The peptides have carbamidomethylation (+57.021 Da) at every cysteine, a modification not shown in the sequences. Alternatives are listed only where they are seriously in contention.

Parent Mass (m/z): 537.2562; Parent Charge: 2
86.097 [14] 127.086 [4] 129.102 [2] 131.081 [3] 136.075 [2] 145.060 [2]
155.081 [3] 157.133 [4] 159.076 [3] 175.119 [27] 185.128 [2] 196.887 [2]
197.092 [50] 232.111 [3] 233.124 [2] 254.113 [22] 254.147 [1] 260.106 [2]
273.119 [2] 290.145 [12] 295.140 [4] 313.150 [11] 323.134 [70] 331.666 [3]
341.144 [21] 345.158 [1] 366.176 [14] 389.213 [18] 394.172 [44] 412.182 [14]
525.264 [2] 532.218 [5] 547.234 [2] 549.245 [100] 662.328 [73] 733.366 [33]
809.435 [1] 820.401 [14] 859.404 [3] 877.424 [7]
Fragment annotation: 175.119 is y1 | 290.145 is y2 | 389.213 is y3 | 549.245 is y4 | 662.328 is y5 | 331.666 is y5^2+ | 733.366 is y6 | 820.401 is y7 | 877.424 is y8 | 197.092 is b2 | 254.113 is b3 | 341.144 is b4 | 412.182 is b5 | 525.264 is b6 | 273.119 is y2-17 | 532.218 is y4-17 | 859.404 is y8-18 | 323.134 is b4-18 | 394.172 is b5-18 | 313.150 is a4 | 131.081 is SA-28 internal | 145.060 is GS internal | 157.133 is AL-28 internal | 159.076 is SA internal | 185.128 is AL internal | 232.111 is CV-28 internal | 260.106 is CV internal | 345.158 is ALC internal | 86.097 is imm. L/I
Putative peptide: VN[Ammonia-loss]GSALCVDR
Chance of being right: 75%
Neutral mass: 1072.498 Da

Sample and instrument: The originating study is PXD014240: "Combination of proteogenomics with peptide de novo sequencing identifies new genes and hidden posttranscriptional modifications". Sample organism: Sordaria macrospora. Conditions of this sample: strain: R19027 (wild type); genotype: wild type; genome: PRJNA391581; material: mycelium; time: 7 days; medium: BMM liquid medium; method: trypsin digestion, pH 8. Digested with trypsin.